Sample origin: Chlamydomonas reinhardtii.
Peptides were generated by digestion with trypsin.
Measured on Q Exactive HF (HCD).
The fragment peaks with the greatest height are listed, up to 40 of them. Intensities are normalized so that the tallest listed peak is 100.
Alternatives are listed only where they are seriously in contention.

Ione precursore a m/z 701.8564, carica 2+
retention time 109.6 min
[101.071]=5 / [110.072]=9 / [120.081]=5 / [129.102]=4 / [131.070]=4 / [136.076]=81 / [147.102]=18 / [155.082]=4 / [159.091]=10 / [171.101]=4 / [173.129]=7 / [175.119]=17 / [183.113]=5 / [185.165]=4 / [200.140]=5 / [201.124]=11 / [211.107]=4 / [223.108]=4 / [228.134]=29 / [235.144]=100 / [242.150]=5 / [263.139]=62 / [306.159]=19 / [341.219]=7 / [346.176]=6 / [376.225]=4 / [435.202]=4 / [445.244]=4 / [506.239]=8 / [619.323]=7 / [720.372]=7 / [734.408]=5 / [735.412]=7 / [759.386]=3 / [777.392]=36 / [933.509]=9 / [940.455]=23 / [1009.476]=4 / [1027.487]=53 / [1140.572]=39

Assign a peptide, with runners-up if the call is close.
YVISYGTLAEMR
Conf.: high, 99%

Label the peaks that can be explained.
136.076: imm Y, 173.129: int(IS-CO), 175.119: y1, 183.113: int(IS-H2O), 201.124: int(IS), 235.144: a2, 263.139: b2, 306.159: y2, 376.225: b3, 435.202: y3, 445.244: b4-H2O, 506.239: y4, 619.323: y5, 720.372: y6, 759.386: y7-H2O, 777.392: y7, 940.455: y8, 1009.476: y9-H2O, 1027.487: y9, 1140.572: y10

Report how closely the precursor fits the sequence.
The error is +1.4 ppm, given a calculated m/z of 701.8554.